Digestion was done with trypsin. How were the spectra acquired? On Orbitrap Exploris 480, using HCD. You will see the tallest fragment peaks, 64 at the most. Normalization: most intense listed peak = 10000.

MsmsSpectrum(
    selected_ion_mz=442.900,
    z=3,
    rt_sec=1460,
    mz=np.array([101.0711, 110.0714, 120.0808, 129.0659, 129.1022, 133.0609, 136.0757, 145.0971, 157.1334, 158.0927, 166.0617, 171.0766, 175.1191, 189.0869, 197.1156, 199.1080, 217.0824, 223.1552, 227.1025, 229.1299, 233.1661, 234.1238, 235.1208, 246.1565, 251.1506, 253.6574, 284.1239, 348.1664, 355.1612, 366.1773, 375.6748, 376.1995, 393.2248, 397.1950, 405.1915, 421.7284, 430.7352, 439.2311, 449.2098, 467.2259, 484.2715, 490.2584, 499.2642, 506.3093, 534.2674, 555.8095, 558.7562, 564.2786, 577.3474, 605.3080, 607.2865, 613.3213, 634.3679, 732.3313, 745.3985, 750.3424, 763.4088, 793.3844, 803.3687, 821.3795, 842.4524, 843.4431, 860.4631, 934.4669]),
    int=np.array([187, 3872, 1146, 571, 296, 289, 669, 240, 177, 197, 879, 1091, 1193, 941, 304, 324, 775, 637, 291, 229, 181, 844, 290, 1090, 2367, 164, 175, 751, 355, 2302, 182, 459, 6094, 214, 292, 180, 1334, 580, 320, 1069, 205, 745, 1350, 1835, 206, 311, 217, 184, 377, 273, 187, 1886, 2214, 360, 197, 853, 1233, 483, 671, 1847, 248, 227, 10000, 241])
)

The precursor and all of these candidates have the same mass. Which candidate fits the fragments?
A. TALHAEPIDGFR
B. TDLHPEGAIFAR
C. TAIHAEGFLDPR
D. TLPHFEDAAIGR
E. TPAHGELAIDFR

B fits best.

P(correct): 99%
Identified fragments: GA-CO internal = 101.0711, immonium H = 110.0714, immonium F = 120.0808, GA internal = 129.0659, y1-NH3+ = 158.0927, y1+ = 175.1191, a2+ = 189.0869, y3++ = 197.1156, PE-CO internal = 199.1080, b2+ = 217.0824, LH-CO internal = 223.1552, PE internal = 227.1025, y2-NH3+ = 229.1299, HP internal = 235.1208, y2+ = 246.1565, LH internal = 251.1506, y4++ = 253.6574, PEG internal = 284.1239, PEGA internal = 355.1612, DLH internal = 366.1773, b7++ = 375.6748, y3-NH3+ = 376.1995, y3+ = 393.2248, y8-H2O++ = 421.7284, y8++ = 430.7352, a4+ = 439.2311, b4-H2O+ = 449.2098, b4+ = 467.2259, y9-H2O++ = 490.2584, y9++ = 499.2642, y4+ = 506.3093, y10++ = 555.8095, b5+ = 564.2786, y5+ = 577.3474, y11++ = 613.3213, y6+ = 634.3679, b7-H2O+ = 732.3313, y7-H2O+ = 745.3985, b7+ = 750.3424, y7+ = 763.4088, a8+ = 793.3844, b8-H2O+ = 803.3687, b8+ = 821.3795, y8-H2O+ = 842.4524, y8-NH3+ = 843.4431, y8+ = 860.4631, b9+ = 934.4669